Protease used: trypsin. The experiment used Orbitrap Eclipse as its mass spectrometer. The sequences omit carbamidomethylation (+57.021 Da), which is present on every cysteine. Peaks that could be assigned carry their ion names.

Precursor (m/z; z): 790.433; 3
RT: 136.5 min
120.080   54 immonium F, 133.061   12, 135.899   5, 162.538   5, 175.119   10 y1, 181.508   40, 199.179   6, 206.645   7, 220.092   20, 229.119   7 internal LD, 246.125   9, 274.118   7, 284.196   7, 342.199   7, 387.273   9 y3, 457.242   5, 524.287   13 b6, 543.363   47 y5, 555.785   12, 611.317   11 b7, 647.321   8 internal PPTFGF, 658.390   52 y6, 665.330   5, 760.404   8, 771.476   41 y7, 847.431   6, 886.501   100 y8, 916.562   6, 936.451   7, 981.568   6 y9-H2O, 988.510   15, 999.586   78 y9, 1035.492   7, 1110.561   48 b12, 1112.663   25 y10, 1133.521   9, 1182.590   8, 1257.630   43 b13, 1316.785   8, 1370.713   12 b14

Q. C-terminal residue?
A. R (arginine).

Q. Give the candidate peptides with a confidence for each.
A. AVGPAQSPPTFGFLLDIDGVLVR (prob. 99%)

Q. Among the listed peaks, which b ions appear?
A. b6, b7, b12, b13 and b14.